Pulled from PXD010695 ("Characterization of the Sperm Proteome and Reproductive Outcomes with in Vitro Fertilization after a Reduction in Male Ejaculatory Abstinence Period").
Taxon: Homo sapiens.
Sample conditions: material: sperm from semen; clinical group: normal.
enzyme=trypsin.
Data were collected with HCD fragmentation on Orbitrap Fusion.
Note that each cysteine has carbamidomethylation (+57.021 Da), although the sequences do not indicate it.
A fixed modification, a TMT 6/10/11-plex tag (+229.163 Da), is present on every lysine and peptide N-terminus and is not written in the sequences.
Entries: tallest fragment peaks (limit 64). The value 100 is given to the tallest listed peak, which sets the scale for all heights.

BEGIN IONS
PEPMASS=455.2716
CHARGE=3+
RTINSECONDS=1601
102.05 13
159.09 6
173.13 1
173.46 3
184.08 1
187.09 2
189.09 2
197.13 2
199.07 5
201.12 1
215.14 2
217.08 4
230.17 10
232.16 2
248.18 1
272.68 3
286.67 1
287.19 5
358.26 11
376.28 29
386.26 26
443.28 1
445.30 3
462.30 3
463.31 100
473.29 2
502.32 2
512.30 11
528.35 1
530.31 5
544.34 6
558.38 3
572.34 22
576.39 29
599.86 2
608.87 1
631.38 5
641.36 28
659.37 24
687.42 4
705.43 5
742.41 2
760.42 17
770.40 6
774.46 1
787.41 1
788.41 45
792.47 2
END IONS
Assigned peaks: Imm-E = 102.05; Imm-W = 159.09; LS-CO internal = 173.13; SE-CO internal = 189.09; SE-H2O internal = 199.07; LS internal = 201.12; SE internal = 217.08; whole tag = 230.17; y2 2+ = 232.16; b1 = 287.19; a2 = 358.26; y1 = 376.28; b2 = 386.26; y2-H2O = 445.30; y2 = 463.31; a3 = 544.34; y3-H2O = 558.38; b3 = 572.34; y3 = 576.39; a4 = 631.38; b4-H2O = 641.36; b4 = 659.37; y4-H2O = 687.42; y4 = 705.43; a5 = 760.42; b5-H2O = 770.40; y5-H2O = 774.46; b5 = 788.41; y5 = 792.47
Call: GVWSELSK
Conf.: 99%
Other contenders: none close
PTMs: only the fixed ones
Molecular formula: C57[13C]8H104N12[15N]2O17
Monoisotopic mass: 1362.7913 Da
Share of listed intensity explained: 90%
Backbone bonds with an ion: 7 of 7
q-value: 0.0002
Protein match: Cytoplasmic dynein 1 heavy chain 1 (DYNC1H1, Q14204)
Neutral mass: 1362.793 Da
Residues the ladder does not order: none